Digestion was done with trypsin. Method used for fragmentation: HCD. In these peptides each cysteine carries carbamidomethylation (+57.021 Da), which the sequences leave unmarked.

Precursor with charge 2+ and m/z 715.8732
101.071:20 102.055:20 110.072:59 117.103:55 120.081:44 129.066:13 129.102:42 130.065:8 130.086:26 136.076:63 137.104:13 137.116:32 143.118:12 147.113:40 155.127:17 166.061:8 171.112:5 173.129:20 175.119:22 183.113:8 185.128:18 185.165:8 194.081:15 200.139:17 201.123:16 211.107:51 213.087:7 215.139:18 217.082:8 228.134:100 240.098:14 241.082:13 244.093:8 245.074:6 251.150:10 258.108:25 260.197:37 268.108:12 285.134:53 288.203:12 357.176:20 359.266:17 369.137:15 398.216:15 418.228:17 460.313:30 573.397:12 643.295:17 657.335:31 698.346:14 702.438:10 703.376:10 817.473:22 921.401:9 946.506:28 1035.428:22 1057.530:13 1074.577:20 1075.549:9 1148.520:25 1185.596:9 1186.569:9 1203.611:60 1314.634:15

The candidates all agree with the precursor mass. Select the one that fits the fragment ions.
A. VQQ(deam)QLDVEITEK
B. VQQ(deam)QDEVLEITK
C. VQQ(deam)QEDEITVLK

C

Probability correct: 0.98
Interpreted peaks: 147.113 (y1), 260.197 (y2), 359.266 (y3), 460.313 (y4), 573.397 (y5), 702.438 (y6), 817.473 (y7), 946.506 (y8), 1074.577 (y9), 1203.611 (y10), 228.134 (b2), 357.176 (b3), 129.102 (y1-18), 130.086 (y1-17), 1185.596 (y10-18), 1314.634 (y11-17), 657.335 (y11-18^2), 211.107 (b2-17), 200.139 (a2), 101.071 (imm(Q)), 102.055 (imm(E))